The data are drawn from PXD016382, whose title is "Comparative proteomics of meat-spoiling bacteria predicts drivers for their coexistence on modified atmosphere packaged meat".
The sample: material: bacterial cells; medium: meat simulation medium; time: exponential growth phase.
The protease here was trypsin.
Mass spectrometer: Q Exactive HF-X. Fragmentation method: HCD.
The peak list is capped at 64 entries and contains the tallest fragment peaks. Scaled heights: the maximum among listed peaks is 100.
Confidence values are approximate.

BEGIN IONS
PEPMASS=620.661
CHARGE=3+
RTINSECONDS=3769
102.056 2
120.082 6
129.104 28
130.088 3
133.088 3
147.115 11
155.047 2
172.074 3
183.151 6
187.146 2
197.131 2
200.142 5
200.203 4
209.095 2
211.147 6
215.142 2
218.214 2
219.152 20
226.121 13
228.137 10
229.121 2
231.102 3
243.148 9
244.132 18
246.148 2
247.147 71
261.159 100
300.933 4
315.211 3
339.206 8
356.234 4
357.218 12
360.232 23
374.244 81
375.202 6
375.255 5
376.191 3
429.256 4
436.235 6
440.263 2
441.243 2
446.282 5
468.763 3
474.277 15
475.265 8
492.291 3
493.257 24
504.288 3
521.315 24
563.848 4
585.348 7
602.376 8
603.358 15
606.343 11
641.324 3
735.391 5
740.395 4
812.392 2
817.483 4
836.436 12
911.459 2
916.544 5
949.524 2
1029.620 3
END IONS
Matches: {"GNPTLEAEVITELGGFGR": "90%"}
Mods: none
Formula: C81H130N22O28
Theoretical neutral mass: 1858.9425 Da
Matched intensity: 13%
Bonds covered: 8 of 17
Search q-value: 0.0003
Neutral mass: 1858.961 Da
Ion assignments: 436.235 is y4, 493.257 is y5, 606.343 is y6, 735.391 is y7, 836.436 is y8, 949.524 is y9, 475.265 is y9²⁺, 172.074 is b2, 812.392 is b8, 911.459 is b9, 155.047 is b2-NH3, 102.056 is immonium E, 120.082 is immonium F